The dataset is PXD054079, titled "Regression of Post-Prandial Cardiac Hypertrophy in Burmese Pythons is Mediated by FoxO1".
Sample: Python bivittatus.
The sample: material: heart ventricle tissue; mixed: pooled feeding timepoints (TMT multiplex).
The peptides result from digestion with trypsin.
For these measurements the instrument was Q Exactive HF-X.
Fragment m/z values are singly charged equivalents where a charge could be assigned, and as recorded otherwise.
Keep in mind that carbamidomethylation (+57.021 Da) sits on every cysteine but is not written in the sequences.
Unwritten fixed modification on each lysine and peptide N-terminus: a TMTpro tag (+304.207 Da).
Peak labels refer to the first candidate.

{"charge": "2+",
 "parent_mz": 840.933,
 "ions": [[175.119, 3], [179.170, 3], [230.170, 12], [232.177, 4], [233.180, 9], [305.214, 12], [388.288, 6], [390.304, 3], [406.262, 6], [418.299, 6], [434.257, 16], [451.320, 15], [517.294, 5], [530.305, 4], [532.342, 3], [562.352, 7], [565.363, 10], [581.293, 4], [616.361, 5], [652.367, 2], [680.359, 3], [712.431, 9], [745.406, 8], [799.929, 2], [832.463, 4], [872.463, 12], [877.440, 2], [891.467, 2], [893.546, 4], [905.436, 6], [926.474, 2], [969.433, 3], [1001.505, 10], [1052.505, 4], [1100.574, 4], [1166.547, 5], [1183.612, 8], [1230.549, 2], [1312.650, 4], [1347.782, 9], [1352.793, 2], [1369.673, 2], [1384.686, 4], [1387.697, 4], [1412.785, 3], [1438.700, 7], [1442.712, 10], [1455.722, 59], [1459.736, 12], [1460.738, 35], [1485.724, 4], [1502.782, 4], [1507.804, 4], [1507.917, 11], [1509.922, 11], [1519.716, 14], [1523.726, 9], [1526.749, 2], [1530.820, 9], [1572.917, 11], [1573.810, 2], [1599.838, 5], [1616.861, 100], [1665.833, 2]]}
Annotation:
434.257 → b1
451.320 → y1
305.214 → intact tag
872.463 → y4
565.363 → y2
1001.505 → y5
712.431 → y3
745.406 → b4-CH4SO
1183.612 → y7-CH4SO
406.262 → a1
905.436 → b5-CH4SO
517.294 → b2-CH4SO
616.361 → b3-CH4SO
1166.547 → b7-CH4SO
1052.505 → b6-CH4SO
1100.574 → y6
581.293 → b2
680.359 → b3
969.433 → b5
1230.549 → b7
652.367 → a3
Proposed peptide: EM(+15.99)VECFNK [99%]
Modifications: oxidation on M2
Formula: C60[13C]14H119N13[15N]4O22S2
Calculated mass: 1679.8508 Da
Bonds covered: 7 of 7
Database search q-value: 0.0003
Protein match: Delta(3,5)-Delta(2,4)-dienoyl-CoA isomerase, mitochondrial (ECH1, A0A9F5J3F1)
Protein's organism: Python bivittatus
Stretches of unproven order: none